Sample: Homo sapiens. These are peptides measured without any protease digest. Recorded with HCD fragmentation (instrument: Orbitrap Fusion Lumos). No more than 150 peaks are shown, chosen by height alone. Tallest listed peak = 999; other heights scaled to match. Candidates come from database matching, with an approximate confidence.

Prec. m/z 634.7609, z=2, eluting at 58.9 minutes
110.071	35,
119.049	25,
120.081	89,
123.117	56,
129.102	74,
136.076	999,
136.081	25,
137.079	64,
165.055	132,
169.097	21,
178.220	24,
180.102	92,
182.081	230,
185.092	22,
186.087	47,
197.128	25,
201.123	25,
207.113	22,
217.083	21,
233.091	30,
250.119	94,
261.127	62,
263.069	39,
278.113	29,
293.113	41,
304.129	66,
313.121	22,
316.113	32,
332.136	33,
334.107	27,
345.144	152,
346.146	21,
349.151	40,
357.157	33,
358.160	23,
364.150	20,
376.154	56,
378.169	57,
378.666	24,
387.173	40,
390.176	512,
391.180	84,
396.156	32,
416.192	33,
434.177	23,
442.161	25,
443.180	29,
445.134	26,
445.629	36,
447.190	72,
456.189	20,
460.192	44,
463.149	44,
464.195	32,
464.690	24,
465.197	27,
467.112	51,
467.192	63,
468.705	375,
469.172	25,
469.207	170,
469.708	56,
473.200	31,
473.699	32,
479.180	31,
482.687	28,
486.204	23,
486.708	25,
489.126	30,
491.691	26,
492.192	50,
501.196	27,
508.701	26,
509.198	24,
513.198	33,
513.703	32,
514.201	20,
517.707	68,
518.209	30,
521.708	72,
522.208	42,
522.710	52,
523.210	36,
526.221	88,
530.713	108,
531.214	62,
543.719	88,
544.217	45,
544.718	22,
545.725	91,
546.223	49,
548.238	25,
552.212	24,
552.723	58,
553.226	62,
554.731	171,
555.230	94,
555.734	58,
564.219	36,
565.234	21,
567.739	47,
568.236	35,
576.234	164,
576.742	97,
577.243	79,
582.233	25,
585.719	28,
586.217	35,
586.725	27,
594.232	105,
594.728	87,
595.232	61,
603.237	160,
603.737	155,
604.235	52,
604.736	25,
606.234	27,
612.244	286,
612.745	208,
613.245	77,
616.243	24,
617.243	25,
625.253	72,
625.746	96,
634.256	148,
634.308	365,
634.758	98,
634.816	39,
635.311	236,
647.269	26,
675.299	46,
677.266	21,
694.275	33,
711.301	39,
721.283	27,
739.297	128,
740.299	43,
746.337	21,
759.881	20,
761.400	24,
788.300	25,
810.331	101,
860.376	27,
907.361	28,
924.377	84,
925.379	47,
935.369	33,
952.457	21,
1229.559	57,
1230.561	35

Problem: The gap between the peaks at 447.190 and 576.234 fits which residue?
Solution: The spacing comes out at 129.044. That corresponds to glutamate (E), residue mass 129.043.

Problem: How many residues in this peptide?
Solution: 10 residues in total.

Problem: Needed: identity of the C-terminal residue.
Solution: Y = tyrosine.

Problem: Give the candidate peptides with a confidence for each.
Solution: LM[Oxidation]DAEYANYY
How sure: very strong, 99%
Alternatives: none close

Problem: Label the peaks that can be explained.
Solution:
m/z 136.076: Imm-Y
m/z 182.081: y1+
m/z 576.234: b5+
m/z 345.144: y2+
m/z 739.297: b6+
m/z 810.331: b7+
m/z 634.758: p++
m/z 924.377: b8+
m/z 447.190: b4+
m/z 137.079: Imm-Y iso1
m/z 261.127: b2+
m/z 376.154: b3+
m/z 925.379: b8+ iso1
m/z 675.299: b6-CH4SO+
m/z 463.149: internal M[Oxidation]DAE
m/z 740.299: b6+ iso1
m/z 349.151: internal YAN
m/z 711.301: a6+
m/z 513.198: y4-NH3+
m/z 316.113: internal DAE
m/z 479.180: internal DAEY
m/z 334.107: internal M[Oxidation]DA
m/z 860.376: b8-CH4SO+
m/z 721.283: b6-H2O+
m/z 442.161: y3-NH3+
m/z 197.128: b2-CH4SO+
m/z 548.238: a5+
m/z 346.146: y2+ iso1
m/z 746.337: b7-CH4SO+
m/z 514.201: y4-NH3+ iso1
m/z 364.150: internal AEY

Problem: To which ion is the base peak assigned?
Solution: m/z 136.076 is labelled Imm-Y, which refers to the immonium ion of tyrosine.